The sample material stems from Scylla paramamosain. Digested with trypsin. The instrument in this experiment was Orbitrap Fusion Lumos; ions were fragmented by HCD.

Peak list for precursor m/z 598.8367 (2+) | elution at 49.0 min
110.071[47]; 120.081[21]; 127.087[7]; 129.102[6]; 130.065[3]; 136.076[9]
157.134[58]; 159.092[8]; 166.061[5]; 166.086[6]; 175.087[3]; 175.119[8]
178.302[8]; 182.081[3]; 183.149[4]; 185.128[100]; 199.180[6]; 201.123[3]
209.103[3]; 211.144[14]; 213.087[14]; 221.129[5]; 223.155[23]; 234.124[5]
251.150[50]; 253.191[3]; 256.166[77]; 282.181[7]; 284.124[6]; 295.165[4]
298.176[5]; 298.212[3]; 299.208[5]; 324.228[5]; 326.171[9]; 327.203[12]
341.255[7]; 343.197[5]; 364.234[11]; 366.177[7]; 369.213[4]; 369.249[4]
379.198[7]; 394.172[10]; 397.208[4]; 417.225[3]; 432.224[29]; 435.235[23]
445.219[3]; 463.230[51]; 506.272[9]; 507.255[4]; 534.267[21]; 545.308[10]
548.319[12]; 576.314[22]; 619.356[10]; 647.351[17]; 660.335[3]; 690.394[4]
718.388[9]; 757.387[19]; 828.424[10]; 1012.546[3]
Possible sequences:
1) LAALAPDIHIY | 99%
PTMs: none; Calculated mass: 1195.6601 Da; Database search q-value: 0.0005; Protein's organism: Scylla paramamosain; Peptide ends: one end was not made by the enzyme; Stretches of unproven order: L1-A2
Identified fragments: 185.128 (b2); 256.166 (b3); 157.134 (a2); 463.230 (PDIH internal); 251.150 (IH internal); 110.071 (immonium H); 432.224 (y3); 223.155 (IH-CO internal); 576.314 (PDIHI internal); 757.387 (y6); 213.087 (PD internal); 327.203 (AALA internal); 364.234 (IHI internal); 545.308 (y4); 828.424 (y7); 326.171 (PDI internal); 136.076 (immonium Y); 379.198 (y6^2); 341.255 (a4); 282.181 (LAP internal); 366.177 (DIH internal); 284.124 (APD internal); 369.249 (b4); 295.165 (y2); 397.208 (LAPD internal); 182.081 (y1); 660.335 (y5); 1012.546 (y9)